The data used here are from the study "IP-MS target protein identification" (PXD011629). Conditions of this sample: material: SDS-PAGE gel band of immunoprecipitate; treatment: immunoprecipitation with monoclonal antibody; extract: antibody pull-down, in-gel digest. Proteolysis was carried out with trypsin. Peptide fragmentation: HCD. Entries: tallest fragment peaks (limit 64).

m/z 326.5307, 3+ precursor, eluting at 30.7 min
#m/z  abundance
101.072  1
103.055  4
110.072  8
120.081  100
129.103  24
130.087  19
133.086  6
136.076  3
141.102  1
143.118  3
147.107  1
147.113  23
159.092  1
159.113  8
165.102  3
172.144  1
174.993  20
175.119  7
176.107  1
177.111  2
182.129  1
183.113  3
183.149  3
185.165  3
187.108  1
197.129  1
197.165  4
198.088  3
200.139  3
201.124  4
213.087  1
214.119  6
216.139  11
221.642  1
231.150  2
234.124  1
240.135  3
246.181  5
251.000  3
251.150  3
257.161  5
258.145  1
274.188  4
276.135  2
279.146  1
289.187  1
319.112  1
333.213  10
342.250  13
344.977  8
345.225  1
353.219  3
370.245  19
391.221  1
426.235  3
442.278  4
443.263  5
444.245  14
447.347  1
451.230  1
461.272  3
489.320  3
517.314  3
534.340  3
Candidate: KAGIFQSVK
Estimated probability: 0.99
Mods: none
Formula: C45H76N12O12
Mass error: -0.3 ppm
Backbone bonds with an ion: 7 of 8
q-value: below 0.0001
Protein: Cytochrome c oxidase subunit 6C (COX6C, P09669)
Location: 67-75
Order not shown by the fragments: K1-A2
Fragment assignments: 147.113 -> y(1) +K; 246.181 -> y(2) +V; 333.213 -> y(3) +S; 461.272 -> y(4) +Q; 200.139 -> b(2) +KA; 257.161 -> b(3) +G; 370.245 -> b(4) +I; 517.314 -> b(5) +F; 129.103 -> y(1)-H2O; 130.087 -> y(1)-NH3; 443.263 -> y(4)-H2O; 444.245 -> y(4)-NH3; 182.129 -> b(2)-H2O; 183.113 -> b(2)-NH3; 240.135 -> b(3)-NH3; 353.219 -> b(4)-NH3; 177.111 -> b(4)-NH3 2+; 172.144 -> a(2); 342.250 -> a(4); 489.320 -> a(5); 159.113 -> int(SV-CO); 187.108 -> int(SV); 276.135 -> int(FQ); 101.072 -> Imm-Q; 120.081 -> Imm-F